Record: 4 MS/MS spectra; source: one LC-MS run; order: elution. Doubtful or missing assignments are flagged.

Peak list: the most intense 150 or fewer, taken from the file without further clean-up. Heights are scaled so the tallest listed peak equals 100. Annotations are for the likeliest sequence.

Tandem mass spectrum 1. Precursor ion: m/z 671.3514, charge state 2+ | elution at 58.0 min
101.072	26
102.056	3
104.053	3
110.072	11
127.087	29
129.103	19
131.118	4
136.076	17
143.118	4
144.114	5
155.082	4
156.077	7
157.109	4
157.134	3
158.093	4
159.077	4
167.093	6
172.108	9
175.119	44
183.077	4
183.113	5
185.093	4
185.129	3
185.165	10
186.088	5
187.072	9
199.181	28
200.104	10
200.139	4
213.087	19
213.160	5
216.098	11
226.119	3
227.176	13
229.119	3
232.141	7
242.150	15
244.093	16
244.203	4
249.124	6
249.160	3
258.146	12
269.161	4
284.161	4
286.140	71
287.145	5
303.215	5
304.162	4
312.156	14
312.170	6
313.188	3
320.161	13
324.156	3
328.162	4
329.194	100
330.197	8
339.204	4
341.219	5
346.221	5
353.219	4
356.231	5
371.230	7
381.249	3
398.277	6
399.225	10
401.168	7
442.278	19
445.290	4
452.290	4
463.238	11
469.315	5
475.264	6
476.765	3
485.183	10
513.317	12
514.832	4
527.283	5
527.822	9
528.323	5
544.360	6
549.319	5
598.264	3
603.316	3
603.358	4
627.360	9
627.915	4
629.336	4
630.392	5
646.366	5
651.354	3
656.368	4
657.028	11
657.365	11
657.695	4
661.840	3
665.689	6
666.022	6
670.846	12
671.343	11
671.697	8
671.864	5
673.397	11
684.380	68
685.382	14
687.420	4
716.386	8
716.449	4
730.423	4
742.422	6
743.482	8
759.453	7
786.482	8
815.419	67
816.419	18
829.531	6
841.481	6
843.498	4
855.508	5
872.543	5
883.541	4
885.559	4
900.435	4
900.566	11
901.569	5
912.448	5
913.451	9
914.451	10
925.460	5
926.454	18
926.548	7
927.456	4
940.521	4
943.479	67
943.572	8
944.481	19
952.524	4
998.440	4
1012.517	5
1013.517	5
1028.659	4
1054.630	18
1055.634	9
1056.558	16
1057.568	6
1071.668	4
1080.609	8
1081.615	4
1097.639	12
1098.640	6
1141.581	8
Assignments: 101.072 is imm(Q); 104.053 is imm(M); 127.087 is internal PG-CO; 155.082 is internal PG; 157.109 is y1-H2O; 157.134 is internal AL-CO; 158.093 is y1-NH3; 159.077 is a2; 175.119 is y1; 185.129 is internal AL; 185.165 is internal VI-CO; 186.088 is internal NA; 187.072 is b2; 213.160 is internal VI; 232.141 is y2; 242.150 is internal IQ; 258.146 is a3; 286.140 is b3; 287.145 is b3+i; 312.170 is y3-NH3; 329.194 is y3; 330.197 is y3+i; 339.204 is internal ALPG; 341.219 is internal VIQ; 371.230 is a4; 399.225 is b4; 442.278 is y4; 513.317 is y5; 527.283 is b5; 627.360 is y6; 684.380 is y7; 685.382 is y7+i; 815.419 is y8; 816.419 is y8+i; 926.454 is y9-NH3; 927.456 is y9-NH3+i; 943.479 is y9; 944.481 is y9+i; 1013.517 is b10; 1056.558 is y10; 1057.568 is y10+i
First choice: ADVIQMGNALPGR
Confidence: 99%
PTMs: none
Elemental formula: C56H96N18O18S
Observed mass: 1340.688 Da
Residues the ladder does not order: A1-D2

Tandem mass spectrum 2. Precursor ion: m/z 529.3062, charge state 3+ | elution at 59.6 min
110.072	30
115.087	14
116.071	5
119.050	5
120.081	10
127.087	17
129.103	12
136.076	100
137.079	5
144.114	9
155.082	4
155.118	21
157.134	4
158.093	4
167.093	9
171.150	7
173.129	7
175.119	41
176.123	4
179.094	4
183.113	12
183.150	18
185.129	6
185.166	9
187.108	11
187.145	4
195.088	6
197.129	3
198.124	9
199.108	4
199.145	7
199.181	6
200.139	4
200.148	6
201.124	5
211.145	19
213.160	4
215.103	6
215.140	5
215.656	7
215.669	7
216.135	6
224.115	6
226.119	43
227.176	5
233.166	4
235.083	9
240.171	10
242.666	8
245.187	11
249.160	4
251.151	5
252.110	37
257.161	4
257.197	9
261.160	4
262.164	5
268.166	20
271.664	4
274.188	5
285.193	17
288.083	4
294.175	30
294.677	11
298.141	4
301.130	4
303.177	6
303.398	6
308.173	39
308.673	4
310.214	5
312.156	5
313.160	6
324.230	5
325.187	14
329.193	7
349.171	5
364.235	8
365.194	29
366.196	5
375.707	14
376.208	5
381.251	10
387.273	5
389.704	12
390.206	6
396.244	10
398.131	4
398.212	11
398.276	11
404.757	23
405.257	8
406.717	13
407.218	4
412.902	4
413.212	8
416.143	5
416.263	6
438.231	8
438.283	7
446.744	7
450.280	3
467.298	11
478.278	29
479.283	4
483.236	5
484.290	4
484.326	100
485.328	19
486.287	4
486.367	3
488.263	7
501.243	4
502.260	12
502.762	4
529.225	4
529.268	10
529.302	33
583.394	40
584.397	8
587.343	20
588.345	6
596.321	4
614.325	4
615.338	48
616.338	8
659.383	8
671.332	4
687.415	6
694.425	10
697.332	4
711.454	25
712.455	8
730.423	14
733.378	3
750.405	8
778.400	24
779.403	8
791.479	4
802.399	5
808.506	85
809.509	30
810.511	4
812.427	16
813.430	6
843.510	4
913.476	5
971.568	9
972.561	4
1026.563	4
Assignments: 110.072 is imm(H); 136.076 is imm(Y); 137.079 is imm(Y)+i; 158.093 is y1-NH3; 175.119 is y1; 176.123 is y1+i; 183.150 is internal PL-CO; 185.166 is internal LV-CO; 197.129 is internal VP; 198.124 is internal PQ-CO; 199.181 is internal LL-CO; 211.145 is internal PL; 213.160 is internal LV; 224.115 is a2; 226.119 is internal PQ; 227.176 is internal LL; 242.666 is y4²⁺; 251.151 is internal LH; 252.110 is b2; 257.161 is y2-NH3; 274.188 is y2; 301.130 is internal HY; 308.173 is b5²⁺; 308.673 is b5²⁺+i; 310.214 is internal VPL; 325.187 is internal PQV; 364.235 is internal LLH; 365.194 is b3; 366.196 is b3+i; 387.273 is y3; 389.704 is b6²⁺; 390.206 is b6²⁺+i; 396.244 is y7-NH3²⁺; 404.757 is y7²⁺; 405.257 is y7²⁺+i; 438.231 is b7²⁺; 450.280 is a4; 467.298 is y4-NH3; 478.278 is b4; 479.283 is b4+i; 484.326 is y4; 485.328 is y4+i; 486.287 is y8²⁺; 502.260 is b8²⁺; 502.762 is b8²⁺+i; 529.302 is precursor³⁺; 583.394 is y5; 584.397 is y5+i; 587.343 is a5; 588.345 is a5+i; 615.338 is b5; 616.338 is b5+i; 659.383 is y11-NH3²⁺; 694.425 is y6-NH3; 711.454 is y6; 712.455 is y6+i; 750.405 is a6; 778.400 is b6; 779.403 is b6+i; 791.479 is y7-NH3; 808.506 is y7; 809.509 is y7+i; 810.511 is y7+2i; 971.568 is y8
First choice: GH[Carbamidomethyl]LLHYPQVPLVR
Confidence: 40%
Also possible: [Carbamidomethyl]-GHLLHYPQVPLVR (prob. 30%); another sequence or form (prob. 30%)
The fragments leave the site open.
Observed mass: 1584.897 Da

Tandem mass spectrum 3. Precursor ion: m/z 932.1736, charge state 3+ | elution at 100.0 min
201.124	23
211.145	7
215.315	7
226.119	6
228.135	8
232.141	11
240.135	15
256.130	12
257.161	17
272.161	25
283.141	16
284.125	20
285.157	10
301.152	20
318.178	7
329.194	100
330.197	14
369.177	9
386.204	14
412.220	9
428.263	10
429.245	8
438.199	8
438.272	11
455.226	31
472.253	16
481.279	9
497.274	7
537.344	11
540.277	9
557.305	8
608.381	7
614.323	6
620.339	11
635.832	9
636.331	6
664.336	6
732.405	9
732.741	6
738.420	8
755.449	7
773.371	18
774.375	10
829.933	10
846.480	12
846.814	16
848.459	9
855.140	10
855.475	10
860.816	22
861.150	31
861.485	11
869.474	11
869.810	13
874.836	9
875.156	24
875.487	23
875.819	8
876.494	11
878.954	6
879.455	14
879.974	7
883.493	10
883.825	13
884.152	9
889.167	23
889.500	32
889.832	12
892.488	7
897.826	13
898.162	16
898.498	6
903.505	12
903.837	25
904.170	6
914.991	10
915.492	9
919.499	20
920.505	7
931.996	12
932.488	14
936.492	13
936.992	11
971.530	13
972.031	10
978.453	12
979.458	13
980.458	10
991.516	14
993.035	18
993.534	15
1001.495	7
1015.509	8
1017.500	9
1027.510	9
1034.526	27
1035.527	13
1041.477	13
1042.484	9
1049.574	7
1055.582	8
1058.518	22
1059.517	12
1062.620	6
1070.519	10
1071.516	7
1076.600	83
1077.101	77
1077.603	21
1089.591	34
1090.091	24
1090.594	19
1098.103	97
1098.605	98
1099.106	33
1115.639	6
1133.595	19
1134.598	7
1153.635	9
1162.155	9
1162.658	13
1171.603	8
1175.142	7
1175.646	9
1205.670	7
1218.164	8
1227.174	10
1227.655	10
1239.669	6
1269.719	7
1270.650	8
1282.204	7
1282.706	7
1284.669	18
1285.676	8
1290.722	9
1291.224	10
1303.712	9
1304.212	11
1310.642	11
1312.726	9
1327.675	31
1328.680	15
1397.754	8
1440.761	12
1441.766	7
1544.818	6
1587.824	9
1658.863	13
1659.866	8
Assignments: 201.124 is b2; 232.141 is y2; 272.161 is b3; 329.194 is y3; 330.197 is y3+i; 428.263 is y4; 773.371 is y7; 774.375 is y7+i; 1001.495 is y8; 1041.477 is y9-NH3; 1042.484 is y9-NH3+i; 1397.754 is precursor²⁺
First choice: TVAVNLAGIEGTLAAGKIGGK[Succinyl]GC[Carbamidomethyl]QVPGR
Confidence: 35%
Also possible: another sequence or form (prob. 65%)
Observed mass: 2793.499 Da

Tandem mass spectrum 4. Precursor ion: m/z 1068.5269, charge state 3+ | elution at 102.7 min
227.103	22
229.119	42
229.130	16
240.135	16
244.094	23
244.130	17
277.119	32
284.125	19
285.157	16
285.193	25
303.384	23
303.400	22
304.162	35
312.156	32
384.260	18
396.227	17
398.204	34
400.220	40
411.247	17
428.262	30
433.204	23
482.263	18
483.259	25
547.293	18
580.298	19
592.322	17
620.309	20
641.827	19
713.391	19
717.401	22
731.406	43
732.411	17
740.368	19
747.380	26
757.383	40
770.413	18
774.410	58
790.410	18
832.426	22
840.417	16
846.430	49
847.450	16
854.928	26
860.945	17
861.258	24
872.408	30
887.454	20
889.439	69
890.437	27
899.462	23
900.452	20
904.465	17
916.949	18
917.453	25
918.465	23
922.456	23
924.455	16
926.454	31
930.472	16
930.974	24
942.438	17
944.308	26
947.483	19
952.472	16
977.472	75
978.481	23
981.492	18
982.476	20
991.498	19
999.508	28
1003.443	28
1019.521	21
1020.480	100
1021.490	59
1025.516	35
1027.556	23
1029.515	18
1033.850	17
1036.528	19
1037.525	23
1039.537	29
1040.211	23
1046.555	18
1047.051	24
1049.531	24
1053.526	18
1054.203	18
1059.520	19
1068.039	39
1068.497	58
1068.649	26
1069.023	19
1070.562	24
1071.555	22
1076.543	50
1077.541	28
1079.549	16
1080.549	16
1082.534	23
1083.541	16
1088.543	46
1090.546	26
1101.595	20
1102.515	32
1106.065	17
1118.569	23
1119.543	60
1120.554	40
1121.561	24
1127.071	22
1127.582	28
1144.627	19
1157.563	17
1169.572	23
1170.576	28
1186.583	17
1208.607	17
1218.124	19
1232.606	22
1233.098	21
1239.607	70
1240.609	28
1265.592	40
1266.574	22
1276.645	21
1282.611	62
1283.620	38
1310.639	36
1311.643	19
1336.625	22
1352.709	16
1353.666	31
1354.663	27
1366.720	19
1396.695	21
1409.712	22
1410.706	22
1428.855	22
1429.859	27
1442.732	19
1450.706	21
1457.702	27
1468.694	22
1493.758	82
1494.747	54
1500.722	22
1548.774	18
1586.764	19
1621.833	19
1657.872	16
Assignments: 229.119 is b2; 411.247 is y3; 641.827 is y11²⁺; 747.380 is y13²⁺; 926.454 is y7; 952.472 is b8; 1020.480 is y18²⁺; 1025.516 is y8; 1082.534 is y9; 1083.541 is y9+i; 1169.572 is y10; 1170.576 is y10+i; 1232.606 is b22²⁺; 1233.098 is b22²⁺+i; 1396.695 is y12; 1493.758 is y13
First choice: DLLPE[Carboxy]KPDVIIC[Carbamidomethyl]DASPNISGVWDVDHVR
Confidence: 30%
Also possible: another sequence or form (prob. 70%)
Observed mass: 3202.559 Da

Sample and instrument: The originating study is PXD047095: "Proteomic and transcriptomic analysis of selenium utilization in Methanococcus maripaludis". The sample comes from Methanococcus maripaludis. The protein sample was treated with trypsin for digestion. The instrument in this experiment was Q Exactive; ions were fragmented by HCD.